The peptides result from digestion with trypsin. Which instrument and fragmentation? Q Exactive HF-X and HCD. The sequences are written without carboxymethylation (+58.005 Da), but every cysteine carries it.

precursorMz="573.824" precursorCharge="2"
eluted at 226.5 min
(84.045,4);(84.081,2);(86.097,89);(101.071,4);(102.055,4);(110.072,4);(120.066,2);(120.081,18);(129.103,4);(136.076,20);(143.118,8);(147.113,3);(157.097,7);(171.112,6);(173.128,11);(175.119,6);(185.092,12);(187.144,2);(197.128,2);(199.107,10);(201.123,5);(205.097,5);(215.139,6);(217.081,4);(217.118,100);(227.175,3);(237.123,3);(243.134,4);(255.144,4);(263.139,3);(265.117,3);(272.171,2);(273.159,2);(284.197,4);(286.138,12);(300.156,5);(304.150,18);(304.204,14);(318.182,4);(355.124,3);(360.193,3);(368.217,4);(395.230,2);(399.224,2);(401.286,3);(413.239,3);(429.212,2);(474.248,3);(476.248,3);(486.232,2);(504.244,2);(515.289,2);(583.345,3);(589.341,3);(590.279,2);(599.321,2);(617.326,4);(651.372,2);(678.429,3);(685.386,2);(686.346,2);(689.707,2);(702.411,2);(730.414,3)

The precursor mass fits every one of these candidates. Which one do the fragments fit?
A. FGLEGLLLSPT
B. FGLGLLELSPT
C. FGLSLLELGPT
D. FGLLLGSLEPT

A

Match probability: 99%
What each peak is: 120.066 y1, 217.118 y2, 304.150 y3, 205.097 b2, 318.182 b3, 504.244 b5, 617.326 b6, 730.414 b7, 102.055 y1-H2O, 199.107 y2-H2O, 286.138 y3-H2O, 399.224 y4-H2O, 429.212 b4-H2O, 486.232 b5-H2O, 599.321 b6-H2O, 476.248 a5, 143.118 internal-GL-CO, 157.097 internal-SP-CO, 171.112 internal-GL, 173.128 internal-LS-CO, 185.092 internal-SP, 201.123 internal-LS, 215.139 internal-LE-CO, 227.175 internal-LL, 243.134 internal-LE, 284.197 internal-GLL, 300.156 internal-GLE, 413.239 internal-LEGL, 84.045 immonium E-H2O, 86.097 immonium L/I, 120.081 immonium F